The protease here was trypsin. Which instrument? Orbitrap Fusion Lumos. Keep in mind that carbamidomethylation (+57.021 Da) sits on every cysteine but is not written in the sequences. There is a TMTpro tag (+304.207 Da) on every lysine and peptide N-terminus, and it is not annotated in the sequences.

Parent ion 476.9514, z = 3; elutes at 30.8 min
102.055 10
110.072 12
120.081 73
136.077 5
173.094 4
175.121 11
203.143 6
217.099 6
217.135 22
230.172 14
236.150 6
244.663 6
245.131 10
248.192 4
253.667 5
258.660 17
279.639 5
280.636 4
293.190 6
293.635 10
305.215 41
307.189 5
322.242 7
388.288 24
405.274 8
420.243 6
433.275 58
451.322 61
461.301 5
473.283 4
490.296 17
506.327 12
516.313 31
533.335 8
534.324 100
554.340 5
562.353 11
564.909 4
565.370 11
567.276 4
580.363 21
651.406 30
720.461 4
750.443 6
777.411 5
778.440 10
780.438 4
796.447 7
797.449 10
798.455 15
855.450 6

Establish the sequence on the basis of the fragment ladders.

The precursor has m/z 476.9514 and charge 3+, which gives a neutral mass of 1427.832 Da.

From the C-terminus, the y series, with water plus one proton (19.018) as its origin:
y1 451.322: +432.304 = K(+304.21)
y2 580.363: +129.041 = E
y3 651.406: +71.043 = A
y4 798.455: +147.049 = F
Whole peptide (MH+) minus the last y ion: 630.38 = a stretch that the mass alone does not identify

b series, read from the N-terminus, starting from a proton (1.007):
b1 433.275: +432.268 = Q with the terminal +304.21
b2 534.324: +101.049 = T
b4 778.440: +244.116 = a gap that fits F + P, or L/I + M (order open)
Delta (MH+ - H2O - last b): 632.39 = a stretch that the mass alone does not identify

b 534.324 plus y 798.455 differs from the neutral mass plus two protons by 97.07 = P

The sequence assigned to this spectrum is QTPFAEK, and its computed mass is 1427.827 Da.

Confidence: near certain, 99%
Peaks accounted for: [(451.322, "y1"), (580.363, "y2"), (651.406, "y3"), (798.455, "y4"), (433.275, "b1"), (534.324, "b2"), (778.440, "b4"), (562.353, "y2-H2O"), (516.313, "b2-H2O"), (405.274, "a1"), (506.327, "a2"), (217.135, "PF-CO internal"), (245.131, "PF internal"), (102.055, "immonium E"), (120.081, "immonium F"), (305.215, "tag ion")]